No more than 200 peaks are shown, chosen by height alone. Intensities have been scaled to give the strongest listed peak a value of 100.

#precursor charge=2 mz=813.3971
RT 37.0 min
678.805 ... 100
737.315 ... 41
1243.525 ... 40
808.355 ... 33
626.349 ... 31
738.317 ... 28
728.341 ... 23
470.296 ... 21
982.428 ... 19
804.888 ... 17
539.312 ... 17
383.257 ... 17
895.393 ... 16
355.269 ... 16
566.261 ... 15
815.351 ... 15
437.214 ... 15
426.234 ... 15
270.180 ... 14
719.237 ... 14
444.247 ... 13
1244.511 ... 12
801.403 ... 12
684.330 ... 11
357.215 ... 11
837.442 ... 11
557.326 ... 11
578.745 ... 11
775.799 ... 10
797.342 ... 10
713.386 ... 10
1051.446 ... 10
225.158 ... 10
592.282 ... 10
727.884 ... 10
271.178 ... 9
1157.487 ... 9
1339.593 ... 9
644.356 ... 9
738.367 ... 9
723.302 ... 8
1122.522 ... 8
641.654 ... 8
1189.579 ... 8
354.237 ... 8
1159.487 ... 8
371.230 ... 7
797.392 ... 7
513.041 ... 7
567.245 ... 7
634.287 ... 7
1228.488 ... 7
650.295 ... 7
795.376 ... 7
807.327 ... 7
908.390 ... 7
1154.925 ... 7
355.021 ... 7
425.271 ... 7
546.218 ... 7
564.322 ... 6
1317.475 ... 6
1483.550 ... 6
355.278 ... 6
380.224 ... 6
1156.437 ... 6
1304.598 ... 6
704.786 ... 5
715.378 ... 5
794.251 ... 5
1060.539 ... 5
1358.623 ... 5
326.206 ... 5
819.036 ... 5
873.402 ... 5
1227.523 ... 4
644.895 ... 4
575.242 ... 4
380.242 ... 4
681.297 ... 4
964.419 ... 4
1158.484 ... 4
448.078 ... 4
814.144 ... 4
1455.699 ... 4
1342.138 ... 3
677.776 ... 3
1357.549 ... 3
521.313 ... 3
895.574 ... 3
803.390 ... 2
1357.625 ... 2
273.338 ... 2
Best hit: VAVISSSSSAGNEDFR
Confidence: secure, 99%
Other candidates: none close
PTMs: none; Precursor error: +6.4 ppm; Backbone bonds with an ion: 12 of 15; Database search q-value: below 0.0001; Taxon: Flavobacterium johnsoniae; Measured neutral mass: 1624.780 Da
Annotated peaks: y13++ at 678.805, y6+ at 737.315, y12+ at 1243.525, y7+ at 808.355, b7-H2O+ at 626.349, y6+ isotope at 738.317, y14++ at 728.341, b5+ at 470.296, y9+ at 982.428, precursor-NH3++ at 804.888, b6-H2O+ at 539.312, y8+ at 895.393, y4+ at 566.261, y3+ at 437.214, b3+ at 270.180, b6+ at 557.326, y11++ at 578.745, b8-H2O+ at 713.386, y10-H2O+ at 1051.446, y13-NH3+ at 1339.593, b7+ at 644.356, b13+ at 1189.579, int AVIS at 371.230, b14+ at 1304.598, b12+ at 1060.539, y9-H2O+ at 964.419, y14+ at 1455.699

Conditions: Organism(s): Flavobacterium johnsoniae. Experimental condition: medium: CYE medium. Digestion of the proteins employed trypsin. The data come from timsTOF Pro.